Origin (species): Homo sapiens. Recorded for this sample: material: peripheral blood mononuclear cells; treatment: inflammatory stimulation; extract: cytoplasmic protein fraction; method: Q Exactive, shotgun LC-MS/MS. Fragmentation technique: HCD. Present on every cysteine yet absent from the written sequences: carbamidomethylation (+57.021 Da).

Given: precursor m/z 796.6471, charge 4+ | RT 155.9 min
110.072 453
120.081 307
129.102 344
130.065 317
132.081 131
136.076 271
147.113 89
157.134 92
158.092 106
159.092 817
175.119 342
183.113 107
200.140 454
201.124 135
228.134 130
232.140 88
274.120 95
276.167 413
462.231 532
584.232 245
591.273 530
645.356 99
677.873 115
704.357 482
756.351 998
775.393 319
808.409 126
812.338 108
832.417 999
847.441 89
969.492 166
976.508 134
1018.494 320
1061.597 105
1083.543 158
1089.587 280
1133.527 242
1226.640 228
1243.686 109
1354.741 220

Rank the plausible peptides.
1) NLFNRYPALHKPENQDIDWGALEGETR (near certain)

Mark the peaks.
110.072 -> immonium H, 120.081 -> immonium F, 136.076 -> immonium Y, 158.092 -> y1-NH3, 159.092 -> immonium W, 175.119 -> y1, 200.140 -> a2, 228.134 -> b2, 276.167 -> y2, 462.231 -> y4, 584.232 -> int(PENQD), 591.273 -> y5, 645.356 -> b5, 677.873 -> b11 2+, 704.357 -> y6, 775.393 -> y7, 808.409 -> b6, 832.417 -> y8, 969.492 -> b16 2+, 976.508 -> b8, 1018.494 -> y9, 1061.597 -> a9, 1083.543 -> b18 2+, 1089.587 -> b9, 1133.527 -> y10, 1226.640 -> b10, 1354.741 -> b11

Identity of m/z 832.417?
The peak at m/z 832.417 comes from y8, that is, the last 8 residues (GALEGETR), charge 1+.

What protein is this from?
Plastin-2 (LCP1, P13796), residues 369 to 395.